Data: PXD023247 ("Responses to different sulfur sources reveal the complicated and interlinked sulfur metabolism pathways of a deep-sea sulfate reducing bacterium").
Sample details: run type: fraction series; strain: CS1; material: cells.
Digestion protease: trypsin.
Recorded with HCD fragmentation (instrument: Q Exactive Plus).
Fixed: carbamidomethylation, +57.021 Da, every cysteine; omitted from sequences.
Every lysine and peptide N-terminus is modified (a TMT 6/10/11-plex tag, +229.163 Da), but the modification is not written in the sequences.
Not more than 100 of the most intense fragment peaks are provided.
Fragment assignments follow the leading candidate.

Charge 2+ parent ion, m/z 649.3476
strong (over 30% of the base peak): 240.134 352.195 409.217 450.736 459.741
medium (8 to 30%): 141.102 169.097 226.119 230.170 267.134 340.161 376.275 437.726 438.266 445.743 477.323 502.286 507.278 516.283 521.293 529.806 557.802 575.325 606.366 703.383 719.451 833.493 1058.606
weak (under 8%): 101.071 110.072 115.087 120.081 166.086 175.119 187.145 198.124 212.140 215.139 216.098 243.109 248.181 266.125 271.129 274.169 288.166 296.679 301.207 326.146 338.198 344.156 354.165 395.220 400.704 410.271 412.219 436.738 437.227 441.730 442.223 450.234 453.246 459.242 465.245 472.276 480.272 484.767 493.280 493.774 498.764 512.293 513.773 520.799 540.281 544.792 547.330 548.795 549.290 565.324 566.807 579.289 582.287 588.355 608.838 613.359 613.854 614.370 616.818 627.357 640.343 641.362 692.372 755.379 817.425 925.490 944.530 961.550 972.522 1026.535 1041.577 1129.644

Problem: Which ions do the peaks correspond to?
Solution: y1 at 166.086, y2 at 267.134, b1 at 301.207, b2 at 438.266, b3 at 575.325, b4 at 703.383, b4(2+) at 352.195, b5 at 817.425, b5(2+) at 409.217, b6(2+) at 459.741, b7(2+) at 516.283, b8(2+) at 566.807, b5-17(2+) at 400.704, b6-18(2+) at 450.736, b7-18(2+) at 507.278, b8-18(2+) at 557.802, a2 at 410.271, a3 at 547.330, precursor-18(2+) at 640.343, internal TL-28 at 187.145, internal TL at 215.139, internal NT at 216.098, internal QN at 243.109, internal HQ at 266.125, internal QNT-18 at 326.146, internal QNT at 344.156, imm Q at 101.071, imm H at 110.072, imm F at 120.081, tag ion at 230.170

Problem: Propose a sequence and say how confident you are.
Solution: AHHQNTLTF
Estimated confidence: very strong, 99%
Close rivals: none in contention

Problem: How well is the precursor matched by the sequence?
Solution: Taking 649.3462 as the calculated m/z, the error equals +2.2 ppm.

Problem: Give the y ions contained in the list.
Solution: y1 and y2.

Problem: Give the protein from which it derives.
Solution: 1,4-alpha-glucan branching enzyme GlgB (glgB, A0A6P1ZLC7), residues 409 to 417.

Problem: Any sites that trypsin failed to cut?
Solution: None present.